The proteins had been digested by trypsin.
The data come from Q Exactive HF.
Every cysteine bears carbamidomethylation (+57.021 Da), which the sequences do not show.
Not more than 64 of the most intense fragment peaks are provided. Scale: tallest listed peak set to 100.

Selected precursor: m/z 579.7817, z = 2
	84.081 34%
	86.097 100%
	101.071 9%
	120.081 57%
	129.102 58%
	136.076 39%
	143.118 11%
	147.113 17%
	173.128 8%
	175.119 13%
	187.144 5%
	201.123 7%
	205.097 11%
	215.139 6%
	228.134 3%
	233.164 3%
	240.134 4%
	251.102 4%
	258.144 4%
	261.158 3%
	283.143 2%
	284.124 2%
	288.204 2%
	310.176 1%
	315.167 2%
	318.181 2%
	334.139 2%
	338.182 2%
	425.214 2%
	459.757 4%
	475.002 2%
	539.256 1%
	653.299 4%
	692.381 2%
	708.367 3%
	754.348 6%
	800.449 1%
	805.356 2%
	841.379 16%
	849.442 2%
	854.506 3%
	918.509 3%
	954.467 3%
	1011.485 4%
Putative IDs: {"FGLSTNNSYR": "99%"}
Mods: none; Calculated monoisotopic mass: 1157.5465 Da; Mass error: +2.0 ppm; Explained intensity: 62%; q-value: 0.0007; Neutral mass: 1157.549 Da; Order not fixed by the main ion series: none
Interpreted peaks:
	84.081 34% (?)
	86.097 100% (imm(L/I))
	101.071 9% (?)
	120.081 57% (imm(F))
	129.102 58% (?)
	136.076 39% (imm(Y))
	143.118 11% (?)
	147.113 17% (?)
	173.128 8% (int. LS-CO)
	175.119 13% (y1)
	187.144 5% (?)
	201.123 7% (int. LS)
	205.097 11% (b2)
	215.139 6% (?)
	228.134 3% (?)
	233.164 3% (?)
	240.134 4% (int. GLS-H2O)
	251.102 4% (int. SY)
	258.144 4% (int. GLS)
	261.158 3% (?)
	283.143 2% (?)
	284.124 2% (?)
	288.204 2% (?)
	310.176 1% (?)
	315.167 2% (?)
	318.181 2% (b3)
	334.139 2% (?)
	338.182 2% (y2)
	425.214 2% (y3)
	459.757 4% (?)
	475.002 2% (?)
	539.256 1% (y4)
	653.299 4% (y5)
	692.381 2% (?)
	708.367 3% (?)
	754.348 6% (y6)
	800.449 1% (?)
	805.356 2% (?)
	841.379 16% (y7)
	849.442 2% (?)
	854.506 3% (?)
	918.509 3% (?)
	954.467 3% (y8)
	1011.485 4% (y9)